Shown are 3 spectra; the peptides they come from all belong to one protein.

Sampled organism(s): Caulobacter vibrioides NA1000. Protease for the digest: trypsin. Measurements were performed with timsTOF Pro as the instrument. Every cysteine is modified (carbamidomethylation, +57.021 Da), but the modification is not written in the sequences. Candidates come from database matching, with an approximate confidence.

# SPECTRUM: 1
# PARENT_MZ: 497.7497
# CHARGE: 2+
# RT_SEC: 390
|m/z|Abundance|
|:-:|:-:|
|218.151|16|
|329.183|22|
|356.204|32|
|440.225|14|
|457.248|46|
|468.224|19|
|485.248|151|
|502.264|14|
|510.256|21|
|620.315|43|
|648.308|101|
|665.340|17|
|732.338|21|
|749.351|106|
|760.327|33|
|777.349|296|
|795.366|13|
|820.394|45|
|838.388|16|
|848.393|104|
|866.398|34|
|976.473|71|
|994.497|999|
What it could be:
1. RAQEYEAK	99%
Explained peaks: 218.151 -> y2, 329.183 -> y3-H2O, 356.204 -> b3, 457.248 -> a4, 468.224 -> b4-NH3, 485.248 -> b4, 510.256 -> y4, 620.315 -> a5, 648.308 -> b5, 749.351 -> y6-H2O, 760.327 -> b6-NH3, 777.349 -> b6, 820.394 -> y7-H2O, 838.388 -> y7, 848.393 -> b7, 994.497 -> precursor

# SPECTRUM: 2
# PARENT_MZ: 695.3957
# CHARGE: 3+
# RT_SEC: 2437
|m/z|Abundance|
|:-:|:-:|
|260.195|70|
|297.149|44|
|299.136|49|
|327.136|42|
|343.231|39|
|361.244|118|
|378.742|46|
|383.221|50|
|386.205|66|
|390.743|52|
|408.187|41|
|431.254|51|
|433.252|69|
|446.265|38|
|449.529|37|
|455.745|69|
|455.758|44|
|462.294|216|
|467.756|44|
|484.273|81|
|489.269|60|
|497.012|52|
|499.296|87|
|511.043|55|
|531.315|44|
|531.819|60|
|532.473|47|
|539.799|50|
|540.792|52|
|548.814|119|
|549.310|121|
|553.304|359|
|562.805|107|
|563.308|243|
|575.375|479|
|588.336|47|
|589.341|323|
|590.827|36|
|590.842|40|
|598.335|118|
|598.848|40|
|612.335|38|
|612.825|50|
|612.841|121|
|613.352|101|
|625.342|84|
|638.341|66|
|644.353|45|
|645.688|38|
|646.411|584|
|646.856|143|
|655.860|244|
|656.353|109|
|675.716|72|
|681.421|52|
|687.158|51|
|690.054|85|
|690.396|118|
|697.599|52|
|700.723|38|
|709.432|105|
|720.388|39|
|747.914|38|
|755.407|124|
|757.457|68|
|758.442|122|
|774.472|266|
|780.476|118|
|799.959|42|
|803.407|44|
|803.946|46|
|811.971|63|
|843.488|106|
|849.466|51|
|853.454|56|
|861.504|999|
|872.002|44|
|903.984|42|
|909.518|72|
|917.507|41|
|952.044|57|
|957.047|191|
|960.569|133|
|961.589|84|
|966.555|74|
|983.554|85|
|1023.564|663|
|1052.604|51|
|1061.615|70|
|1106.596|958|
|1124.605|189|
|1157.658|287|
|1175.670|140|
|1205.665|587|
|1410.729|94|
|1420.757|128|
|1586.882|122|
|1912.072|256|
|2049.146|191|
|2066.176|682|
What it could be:
1. TAGLRPLAEGGTVSQALTTLK	99%
Explained peaks: 260.195 -> y2, 343.231 -> y3-H2O, 361.244 -> y3, 386.205 -> int. VSQA, 390.743 -> b8++, 431.254 -> y8++, 462.294 -> y4, 499.296 -> b5, 531.315 -> y10++, 562.805 -> b12++, 575.375 -> y5, 588.336 -> y12++, 612.335 -> b13++, 644.353 -> y13-NH3++, 646.411 -> y6, 646.856 -> b14-H2O++, 655.860 -> b14++, 709.432 -> b7, 755.407 -> b16++, 757.457 -> y7-NH3, 774.472 -> y7, 780.476 -> b8, 843.488 -> y8-H2O, 853.454 -> b18-H2O++, 861.504 -> y8, 903.984 -> b19-H2O++, 909.518 -> b9, 960.569 -> y9, 966.555 -> b10, 983.554 -> y20-NH3++, 1023.564 -> b11, 1061.615 -> y10, 1106.596 -> b12-H2O, 1124.605 -> b12, 1157.658 -> y12-H2O, 1175.670 -> y12, 1205.665 -> b13-H2O, 1420.757 -> b15-H2O, 1912.072 -> y19

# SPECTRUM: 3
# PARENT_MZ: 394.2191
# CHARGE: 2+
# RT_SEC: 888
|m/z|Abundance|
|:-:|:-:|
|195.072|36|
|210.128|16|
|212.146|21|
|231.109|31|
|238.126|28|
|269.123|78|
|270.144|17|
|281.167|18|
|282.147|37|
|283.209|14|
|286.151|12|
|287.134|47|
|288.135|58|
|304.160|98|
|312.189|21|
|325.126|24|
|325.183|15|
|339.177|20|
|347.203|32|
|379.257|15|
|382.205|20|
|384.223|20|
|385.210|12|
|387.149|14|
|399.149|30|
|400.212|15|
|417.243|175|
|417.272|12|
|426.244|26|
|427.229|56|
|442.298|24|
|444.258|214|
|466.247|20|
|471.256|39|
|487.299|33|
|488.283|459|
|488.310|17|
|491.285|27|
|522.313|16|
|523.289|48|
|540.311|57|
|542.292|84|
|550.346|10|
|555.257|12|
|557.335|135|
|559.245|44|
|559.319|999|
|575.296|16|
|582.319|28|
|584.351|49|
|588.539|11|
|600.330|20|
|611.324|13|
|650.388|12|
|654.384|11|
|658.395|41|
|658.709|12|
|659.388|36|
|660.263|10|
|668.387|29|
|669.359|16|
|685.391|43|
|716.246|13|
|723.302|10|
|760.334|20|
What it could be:
1. EVAAIER	99%
Explained peaks: 282.147 -> b3-H2O, 286.151 -> y2-H2O, 287.134 -> y2-NH3, 304.160 -> y2, 385.210 -> precursor-H2O++, 400.212 -> y3-NH3, 417.243 -> y3, 471.256 -> y4-NH3, 488.283 -> y4, 542.292 -> y5-NH3, 559.319 -> y5, 658.395 -> y6

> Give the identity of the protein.
CarD-family transcriptional regulator (CCNA_00690, A0A0H3C7K7).

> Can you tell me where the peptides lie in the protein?
TAGLRPLAEGGTVSQALTTLK (60-80), RAQEYEAK (93-100), EVAAIER (143-149).

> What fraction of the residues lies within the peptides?
A total of 36 of 167 residues (22%).